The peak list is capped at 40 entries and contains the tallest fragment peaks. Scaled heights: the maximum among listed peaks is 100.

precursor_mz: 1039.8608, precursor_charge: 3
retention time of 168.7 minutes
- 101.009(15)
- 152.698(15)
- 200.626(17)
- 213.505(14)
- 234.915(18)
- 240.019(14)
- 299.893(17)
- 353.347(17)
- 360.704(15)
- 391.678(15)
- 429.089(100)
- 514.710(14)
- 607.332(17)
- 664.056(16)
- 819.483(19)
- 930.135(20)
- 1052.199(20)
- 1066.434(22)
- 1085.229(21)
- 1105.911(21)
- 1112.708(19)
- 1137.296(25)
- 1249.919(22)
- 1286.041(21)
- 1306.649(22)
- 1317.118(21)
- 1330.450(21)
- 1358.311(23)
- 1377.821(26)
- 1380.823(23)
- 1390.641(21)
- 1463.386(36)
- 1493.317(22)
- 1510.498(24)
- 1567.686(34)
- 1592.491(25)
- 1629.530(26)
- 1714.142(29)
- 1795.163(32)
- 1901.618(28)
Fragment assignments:
ion	m/z
y12	1390.641
b5	819.483
b3	607.332
Match: (+229.16)-VDYIVQLPVPMDQATNTEELQEAER (about even, 60%)
Measured neutral mass: 3116.561 Da

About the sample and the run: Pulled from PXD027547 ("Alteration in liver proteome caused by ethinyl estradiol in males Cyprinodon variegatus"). Sample origin: Cyprinodon variegatus. The sample: run type: fraction series; material: liver; sex: male; TMT mix: 5 ethinyl estradiol 100 ng/L pools and 5 solvent control (DMSO) pools; time: 7 days exposure. Protease: trypsin. Instrument of acquisition: LTQ Orbitrap Elite.